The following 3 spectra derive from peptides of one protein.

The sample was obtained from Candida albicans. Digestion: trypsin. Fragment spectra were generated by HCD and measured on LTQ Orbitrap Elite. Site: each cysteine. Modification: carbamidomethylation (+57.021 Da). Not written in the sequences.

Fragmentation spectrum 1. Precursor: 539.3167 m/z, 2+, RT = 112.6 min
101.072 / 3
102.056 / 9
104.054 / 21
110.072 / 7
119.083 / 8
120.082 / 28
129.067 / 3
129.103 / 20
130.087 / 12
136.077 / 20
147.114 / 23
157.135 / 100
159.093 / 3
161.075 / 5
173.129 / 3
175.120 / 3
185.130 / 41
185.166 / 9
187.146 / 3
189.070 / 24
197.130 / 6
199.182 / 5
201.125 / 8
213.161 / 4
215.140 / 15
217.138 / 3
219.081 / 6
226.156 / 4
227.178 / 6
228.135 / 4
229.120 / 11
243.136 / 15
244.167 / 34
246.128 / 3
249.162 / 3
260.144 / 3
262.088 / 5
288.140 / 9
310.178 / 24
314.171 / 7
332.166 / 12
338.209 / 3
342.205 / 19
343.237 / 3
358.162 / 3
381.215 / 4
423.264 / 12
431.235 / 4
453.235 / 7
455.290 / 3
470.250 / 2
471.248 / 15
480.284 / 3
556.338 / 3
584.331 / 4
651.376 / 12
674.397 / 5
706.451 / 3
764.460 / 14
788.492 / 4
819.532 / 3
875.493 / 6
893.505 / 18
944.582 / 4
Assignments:
157.14	a2
185.13	b2
310.18	y2
147.11	y1
129.10	y1-H2O
136.08	imm. Y
342.21	int. LID
893.51	y7
215.14	int. LE-CO
243.14	int. LE
471.25	int. ELID
764.46	y6
651.38	y5
130.09	y1-NH3
423.26	y3
229.12	int. ID
102.06	imm. E
201.13	int. ID-CO
314.17	b3
227.18	int. LI
875.49	y7-H2O
199.18	int. LI-CO
455.29	int. LIDL
Possible peptides:
  ALELIDLYK | firm

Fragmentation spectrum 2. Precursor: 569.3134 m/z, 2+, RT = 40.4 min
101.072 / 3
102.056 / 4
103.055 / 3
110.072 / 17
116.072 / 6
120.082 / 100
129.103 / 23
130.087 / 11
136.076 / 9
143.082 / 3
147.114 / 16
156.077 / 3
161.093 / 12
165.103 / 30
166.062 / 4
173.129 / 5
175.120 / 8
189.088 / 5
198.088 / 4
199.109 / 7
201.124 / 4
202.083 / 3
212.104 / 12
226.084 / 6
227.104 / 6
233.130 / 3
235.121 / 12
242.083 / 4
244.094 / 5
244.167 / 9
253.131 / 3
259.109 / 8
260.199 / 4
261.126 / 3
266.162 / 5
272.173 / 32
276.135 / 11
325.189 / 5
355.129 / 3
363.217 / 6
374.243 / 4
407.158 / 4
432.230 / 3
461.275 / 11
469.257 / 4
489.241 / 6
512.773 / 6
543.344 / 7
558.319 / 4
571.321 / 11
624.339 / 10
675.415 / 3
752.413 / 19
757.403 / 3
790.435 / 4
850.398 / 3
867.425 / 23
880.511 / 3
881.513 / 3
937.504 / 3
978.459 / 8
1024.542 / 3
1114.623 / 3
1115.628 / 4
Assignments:
120.08	imm. F
129.10	y1-H2O
147.11	y1
130.09	y1-NH3
512.77	y9^2
173.13	a2
790.44	y7
102.06	imm. E
201.12	b2
469.26	y8^2
937.50	y8
1024.54	y9
Possible peptides:
  LSFDKEATVK | firm

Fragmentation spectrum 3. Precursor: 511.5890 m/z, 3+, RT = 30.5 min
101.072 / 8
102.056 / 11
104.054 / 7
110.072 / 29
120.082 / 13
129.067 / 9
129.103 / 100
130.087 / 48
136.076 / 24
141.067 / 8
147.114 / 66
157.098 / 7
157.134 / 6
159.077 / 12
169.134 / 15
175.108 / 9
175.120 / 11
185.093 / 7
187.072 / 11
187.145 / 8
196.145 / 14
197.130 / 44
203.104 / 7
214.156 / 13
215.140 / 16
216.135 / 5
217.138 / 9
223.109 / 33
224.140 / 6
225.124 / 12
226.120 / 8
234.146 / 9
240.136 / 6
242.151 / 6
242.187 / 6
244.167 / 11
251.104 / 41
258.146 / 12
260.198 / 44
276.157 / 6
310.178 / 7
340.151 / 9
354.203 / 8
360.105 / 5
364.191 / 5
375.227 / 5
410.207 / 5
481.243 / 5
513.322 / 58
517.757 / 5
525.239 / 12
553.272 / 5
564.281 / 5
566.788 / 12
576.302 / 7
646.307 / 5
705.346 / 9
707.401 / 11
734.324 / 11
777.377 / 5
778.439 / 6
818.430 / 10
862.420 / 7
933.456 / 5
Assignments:
129.10	y1-H2O
147.11	y1
130.09	y1-NH3
214.16	a2
225.12	b2-NH3
258.15	y2-H2O
734.32	y6
102.06	imm. E
340.15	b3-NH3
101.07	a1
862.42	y7
276.16	y2
224.14	b2-H2O
242.15	b2
375.23	y3
646.31	y12^2
481.24	b5-H2O
553.27	y10^2
360.11	int. DED
517.76	y9^2
410.21	b4-H2O
933.46	y8
Possible peptides:
  QLDAATAKDEDVEK | firm

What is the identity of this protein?
Transaldolase (TAL1, Q5A017).

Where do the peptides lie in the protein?
LSFDKEATVK (103-112), ALELIDLYK (114-122), QLDAATAKDEDVEK (264-277).

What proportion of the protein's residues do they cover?
In residues: 33 of 323, or 10%.